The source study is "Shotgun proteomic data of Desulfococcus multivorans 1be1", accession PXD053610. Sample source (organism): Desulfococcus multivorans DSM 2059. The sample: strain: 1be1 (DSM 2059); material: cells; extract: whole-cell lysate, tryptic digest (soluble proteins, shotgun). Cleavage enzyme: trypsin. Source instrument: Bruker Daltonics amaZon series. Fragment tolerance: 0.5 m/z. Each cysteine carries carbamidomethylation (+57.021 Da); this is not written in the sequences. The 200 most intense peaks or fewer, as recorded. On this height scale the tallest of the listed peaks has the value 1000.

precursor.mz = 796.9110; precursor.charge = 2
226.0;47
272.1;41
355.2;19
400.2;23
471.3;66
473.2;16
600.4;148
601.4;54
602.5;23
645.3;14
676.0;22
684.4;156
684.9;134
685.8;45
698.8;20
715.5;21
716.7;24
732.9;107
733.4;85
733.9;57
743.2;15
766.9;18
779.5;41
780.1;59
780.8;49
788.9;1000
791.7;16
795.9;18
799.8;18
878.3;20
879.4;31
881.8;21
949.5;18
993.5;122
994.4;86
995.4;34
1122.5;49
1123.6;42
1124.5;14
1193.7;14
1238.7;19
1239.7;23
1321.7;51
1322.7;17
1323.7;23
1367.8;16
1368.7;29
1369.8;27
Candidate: KPESTTAYDEAKPR (confidence 99%)
Modifications: none
Precursor error: +14.6 ppm
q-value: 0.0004
From protein: PpiC-type peptidyl-prolyl cis-trans isomerase (dsmv_2225, S7TWG7)
Measured neutral mass: 1591.807 Da
Marked peaks: y2+ 272.1 | y3+ 400.2 | y4+ 471.3 | y5+ 600.4 | y12++ 684.4 | y13++ 732.9 | b3+ 355.2 | b9+ 993.5 | b10+ 1122.5 | b12+ 1321.7 | precursor-NH3++ 788.9 | y5+ isotope 601.4 | b9+ isotope 994.4 | b10+ isotope 1123.6 | b12+ isotope 1322.7